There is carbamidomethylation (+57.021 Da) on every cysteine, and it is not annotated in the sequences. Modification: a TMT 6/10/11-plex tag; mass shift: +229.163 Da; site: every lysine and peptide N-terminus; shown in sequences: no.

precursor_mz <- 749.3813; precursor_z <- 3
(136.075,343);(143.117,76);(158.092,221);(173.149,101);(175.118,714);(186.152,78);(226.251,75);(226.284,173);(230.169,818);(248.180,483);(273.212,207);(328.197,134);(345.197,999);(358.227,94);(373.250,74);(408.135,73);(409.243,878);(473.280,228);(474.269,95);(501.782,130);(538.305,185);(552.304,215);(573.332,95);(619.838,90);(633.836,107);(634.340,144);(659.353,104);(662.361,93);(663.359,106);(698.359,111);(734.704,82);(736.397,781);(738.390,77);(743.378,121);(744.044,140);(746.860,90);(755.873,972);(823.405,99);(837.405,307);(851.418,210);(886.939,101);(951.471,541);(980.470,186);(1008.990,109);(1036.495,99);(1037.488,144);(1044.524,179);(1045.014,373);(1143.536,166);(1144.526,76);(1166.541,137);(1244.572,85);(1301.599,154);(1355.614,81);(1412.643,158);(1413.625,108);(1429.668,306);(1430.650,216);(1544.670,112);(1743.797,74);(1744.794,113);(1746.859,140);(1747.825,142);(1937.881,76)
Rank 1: N[Deamidated]KDQGTYEDYVEGLR (secure)
Precursor mass error: -2.1 ppm; Share of listed intensity explained: 69%; Cleavages seen: 13 of 14; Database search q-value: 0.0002; From protein: Myosin light polypeptide 6 (MYL6, P60660); Position in protein: 80-94; Taxon: Homo sapiens
Peak annotations: 175.118 [y(1)], 474.269 [y(4)], 573.332 [y(5)], 736.397 [y(6)], 851.418 [y(7)], 980.470 [y(8)], 1143.536 [y(9)], 1244.572 [y(10)], 1301.599 [y(11)], 1429.668 [y(12)], 1544.670 [y(13)], 345.197 [b(1)], 409.243 [b(3) 2+], 473.280 [b(4) 2+], 501.782 [b(5) 2+], 552.304 [b(6) 2+], 633.836 [b(7) 2+], 698.359 [b(8) 2+], 755.873 [b(9) 2+], 837.405 [b(10) 2+], 886.939 [b(11) 2+], 951.471 [b(12) 2+], 1036.495 [b(14) 2+], 158.092 [y(1)-NH3], 328.197 [y(3)-NH3], 1412.643 [y(12)-NH3], 746.860 [b(9)-H2O 2+], 743.378 [precursor-H2O 3+], 136.075 [Y immonium], 230.169 [intact tag], 634.340 [b(7) 2+ M+1]

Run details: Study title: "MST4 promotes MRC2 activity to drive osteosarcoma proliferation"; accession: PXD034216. Taxon: Homo sapiens. Sample details: strain: SaOS-2; material: osteosarcoma cells; tmt mix: MST4 overexpression and empty vector control, three replicates each. Protease: trypsin. Which instrument and fragmentation? Orbitrap Fusion and HCD.